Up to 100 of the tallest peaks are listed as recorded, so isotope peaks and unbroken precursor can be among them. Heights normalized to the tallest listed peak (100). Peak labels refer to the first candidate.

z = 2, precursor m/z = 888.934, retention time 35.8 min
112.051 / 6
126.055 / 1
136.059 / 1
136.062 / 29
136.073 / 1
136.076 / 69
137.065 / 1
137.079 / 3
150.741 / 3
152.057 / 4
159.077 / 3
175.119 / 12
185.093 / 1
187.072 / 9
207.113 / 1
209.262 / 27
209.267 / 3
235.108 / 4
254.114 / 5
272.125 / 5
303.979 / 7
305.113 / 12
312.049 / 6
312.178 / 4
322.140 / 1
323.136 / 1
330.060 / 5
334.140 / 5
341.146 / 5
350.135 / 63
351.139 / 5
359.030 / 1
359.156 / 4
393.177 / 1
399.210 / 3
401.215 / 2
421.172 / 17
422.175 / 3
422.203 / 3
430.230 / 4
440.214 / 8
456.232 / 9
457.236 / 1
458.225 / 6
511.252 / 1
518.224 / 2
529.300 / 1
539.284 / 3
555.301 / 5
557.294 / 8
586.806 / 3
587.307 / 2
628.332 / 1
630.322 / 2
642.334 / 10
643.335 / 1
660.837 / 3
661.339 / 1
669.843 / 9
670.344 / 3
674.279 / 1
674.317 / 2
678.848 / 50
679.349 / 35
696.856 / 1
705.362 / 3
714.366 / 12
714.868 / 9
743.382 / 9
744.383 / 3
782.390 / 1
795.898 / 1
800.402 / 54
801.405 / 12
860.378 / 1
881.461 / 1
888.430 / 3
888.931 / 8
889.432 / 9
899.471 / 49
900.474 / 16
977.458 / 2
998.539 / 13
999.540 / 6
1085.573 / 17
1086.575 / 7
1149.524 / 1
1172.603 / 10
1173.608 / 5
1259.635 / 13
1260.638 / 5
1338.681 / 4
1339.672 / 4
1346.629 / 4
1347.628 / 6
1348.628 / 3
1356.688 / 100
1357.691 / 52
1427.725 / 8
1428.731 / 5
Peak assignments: [(175.119, "y1"), (312.178, "y2"), (399.210, "y3"), (456.232, "y4"), (555.301, "y5"), (642.334, "y6"), (743.382, "y7"), (800.402, "y8"), (899.471, "y9"), (998.539, "y10"), (1085.573, "y11"), (1172.603, "y12"), (586.806, "y12²⁺"), (1259.635, "y13"), (630.322, "y13²⁺"), (1356.688, "y14"), (678.848, "y14²⁺"), (1427.725, "y15"), (714.366, "y15²⁺"), (795.898, "y16²⁺"), (187.072, "b2"), (350.135, "b3"), (421.172, "b4"), (518.224, "b5"), (977.458, "b10"), (782.390, "y8-H2O"), (881.461, "y9-H2O"), (1338.681, "y14-H2O"), (669.843, "y14-H2O²⁺"), (705.362, "y15-H2O²⁺"), (674.279, "b7-H2O"), (860.378, "b9-H2O"), (159.077, "a2"), (322.140, "a3"), (393.177, "a4"), (888.931, "precursor²⁺"), (185.093, "int. PS"), (207.113, "int. AY-CO"), (235.108, "int. AY"), (254.114, "int. PSS-H2O"), (272.125, "int. PSS"), (359.156, "int. PSSS"), (458.225, "int. PSSSV"), (557.294, "int. PSSSVV"), (136.076, "Imm-Y"), (137.079, "Imm-Y isotope"), (351.139, "b3 isotope"), (422.175, "b4 isotope"), (457.236, "y4 isotope"), (587.307, "y12²⁺ isotope"), (643.335, "y6 isotope"), (670.344, "y14-H2O²⁺ isotope"), (679.349, "y14²⁺ isotope"), (714.868, "y15²⁺ isotope"), (744.383, "y7 isotope"), (801.405, "y8 isotope"), (889.432, "precursor²⁺ isotope"), (900.474, "y9 isotope"), (999.540, "y10 isotope"), (1086.575, "y11 isotope"), (1173.608, "y12 isotope"), (1260.638, "y13 isotope"), (1357.691, "y14 isotope"), (1428.731, "y15 isotope")]
First choice: DAYAPSSSVVGTSVGSHR
Match confidence: almost certain, 99%
Lower-ranked matches: -
Modifications: none | Elemental formula: C74H117N23O28 | Monoisotopic mass: 1775.8438 Da | Share of listed intensity explained: 82% | Backbone bonds with an ion: 16 of 17 | From protein: RNA-binding protein 15 (Rbm15, Q0VBL3) | Residues: 263-280 | Protein's organism: Mus musculus | Neutral mass: 1775.853 Da

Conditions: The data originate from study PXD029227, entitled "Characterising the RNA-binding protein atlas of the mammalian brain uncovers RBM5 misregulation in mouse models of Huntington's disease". This sample is of Mus musculus origin. Sample conditions: material: brain hemisphere dissociated cells; genotype: wild type (R6/2 littermate); treatment: UV cross-linked (254 nm); extract: oligo(dT) pull-down of RNA-bound peptides; method: Q Exactive HF, C18 nanoLC, DDA. The proteins underwent trypsin digestion. Fragmented by HCD.